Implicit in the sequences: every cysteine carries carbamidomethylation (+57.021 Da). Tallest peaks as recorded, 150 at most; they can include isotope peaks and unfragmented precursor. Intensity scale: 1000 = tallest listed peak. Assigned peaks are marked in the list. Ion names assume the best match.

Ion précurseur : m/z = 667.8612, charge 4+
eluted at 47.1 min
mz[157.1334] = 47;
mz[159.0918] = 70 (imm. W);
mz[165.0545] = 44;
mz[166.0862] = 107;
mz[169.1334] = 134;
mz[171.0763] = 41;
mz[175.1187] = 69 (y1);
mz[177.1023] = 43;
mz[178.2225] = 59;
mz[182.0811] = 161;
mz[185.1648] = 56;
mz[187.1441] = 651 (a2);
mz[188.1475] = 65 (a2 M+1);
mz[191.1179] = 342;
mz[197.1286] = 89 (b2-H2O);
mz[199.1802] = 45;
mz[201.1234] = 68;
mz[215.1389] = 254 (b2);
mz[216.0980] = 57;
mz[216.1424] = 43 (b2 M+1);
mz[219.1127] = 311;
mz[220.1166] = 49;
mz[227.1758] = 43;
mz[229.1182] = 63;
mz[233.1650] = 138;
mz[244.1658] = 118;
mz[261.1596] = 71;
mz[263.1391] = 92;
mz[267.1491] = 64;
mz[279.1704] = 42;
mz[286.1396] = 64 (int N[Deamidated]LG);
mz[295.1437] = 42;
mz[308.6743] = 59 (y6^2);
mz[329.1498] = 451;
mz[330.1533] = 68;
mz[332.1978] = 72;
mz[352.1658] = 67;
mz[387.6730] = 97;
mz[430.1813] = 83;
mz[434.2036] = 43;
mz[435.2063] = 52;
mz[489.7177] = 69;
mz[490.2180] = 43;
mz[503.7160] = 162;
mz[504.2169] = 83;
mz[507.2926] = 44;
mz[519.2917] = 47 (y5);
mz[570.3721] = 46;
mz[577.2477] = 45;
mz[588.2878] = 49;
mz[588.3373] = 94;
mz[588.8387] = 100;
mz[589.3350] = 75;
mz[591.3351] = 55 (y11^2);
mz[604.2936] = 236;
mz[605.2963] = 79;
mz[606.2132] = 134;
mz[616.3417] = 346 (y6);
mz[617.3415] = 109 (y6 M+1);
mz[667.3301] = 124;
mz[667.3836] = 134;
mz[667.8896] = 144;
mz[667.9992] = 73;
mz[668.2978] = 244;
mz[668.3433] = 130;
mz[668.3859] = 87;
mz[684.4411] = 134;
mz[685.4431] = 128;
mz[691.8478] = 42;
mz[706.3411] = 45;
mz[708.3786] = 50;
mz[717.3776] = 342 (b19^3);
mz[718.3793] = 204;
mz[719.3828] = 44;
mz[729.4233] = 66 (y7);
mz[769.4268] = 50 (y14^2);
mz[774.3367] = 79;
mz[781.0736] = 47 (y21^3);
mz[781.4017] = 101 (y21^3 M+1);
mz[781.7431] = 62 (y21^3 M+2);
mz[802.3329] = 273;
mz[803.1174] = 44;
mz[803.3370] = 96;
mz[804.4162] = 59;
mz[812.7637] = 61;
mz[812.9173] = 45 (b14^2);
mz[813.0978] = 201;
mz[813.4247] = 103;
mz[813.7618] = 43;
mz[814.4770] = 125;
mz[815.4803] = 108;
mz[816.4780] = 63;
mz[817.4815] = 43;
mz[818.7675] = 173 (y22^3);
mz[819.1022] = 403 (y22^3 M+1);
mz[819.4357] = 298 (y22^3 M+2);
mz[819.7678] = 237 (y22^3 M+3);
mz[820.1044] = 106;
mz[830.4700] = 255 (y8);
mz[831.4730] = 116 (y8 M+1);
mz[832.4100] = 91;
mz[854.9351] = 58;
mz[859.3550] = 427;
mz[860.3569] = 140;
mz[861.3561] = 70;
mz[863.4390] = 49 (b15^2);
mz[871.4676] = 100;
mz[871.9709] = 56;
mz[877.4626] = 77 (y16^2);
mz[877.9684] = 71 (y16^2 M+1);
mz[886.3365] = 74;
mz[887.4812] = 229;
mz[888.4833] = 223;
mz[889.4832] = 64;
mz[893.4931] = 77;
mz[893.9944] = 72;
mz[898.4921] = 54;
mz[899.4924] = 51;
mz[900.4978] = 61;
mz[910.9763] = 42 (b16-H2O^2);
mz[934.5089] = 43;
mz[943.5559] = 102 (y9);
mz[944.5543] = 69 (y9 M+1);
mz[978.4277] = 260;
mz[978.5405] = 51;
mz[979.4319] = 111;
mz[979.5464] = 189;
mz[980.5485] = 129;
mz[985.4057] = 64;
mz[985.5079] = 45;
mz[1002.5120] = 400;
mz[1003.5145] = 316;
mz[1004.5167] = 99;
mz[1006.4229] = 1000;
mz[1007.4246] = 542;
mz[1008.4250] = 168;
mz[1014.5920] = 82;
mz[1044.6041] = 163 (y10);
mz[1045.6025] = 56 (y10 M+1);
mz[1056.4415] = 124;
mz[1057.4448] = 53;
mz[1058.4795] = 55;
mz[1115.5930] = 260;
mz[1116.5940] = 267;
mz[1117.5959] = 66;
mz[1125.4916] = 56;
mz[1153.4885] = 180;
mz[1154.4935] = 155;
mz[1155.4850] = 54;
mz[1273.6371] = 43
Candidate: TLLAEHHITN[Deamidated]LGWHTLTLPSSGLR
Est. probability: 95%
Modified residues: deamidation on N10
Formula: C120H190N34O35
Monoisotopic mass: 2667.4133 Da
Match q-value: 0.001
Protein match: Inhibin beta E chain (INHBE, P58166)
Residues: 156-179
Organism: Homo sapiens
Neutral mass: 2667.416 Da
Order not fixed by the main ion series: T1-L2, A4-I8, T9-N10, L11-W13, S20-L23

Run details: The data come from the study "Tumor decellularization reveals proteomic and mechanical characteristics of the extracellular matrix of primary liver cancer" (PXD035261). The sample analysed here came from Homo sapiens. The study characterizes the extracellular matrix of primary liver cancers (hepatocellular carcinoma and cholangiocarcinoma) by decellularizing tumor and adjacent liver tissue and profiling the matrix proteome, alongside mechanical testing. Tumor and adjacent non-tumor matrix scaffolds from patients were analyzed by label-free proteomics, some with repeat injections. Proteolysis: trypsin. Mass spectrometer: Orbitrap Fusion Lumos. Fragmentation method: HCD.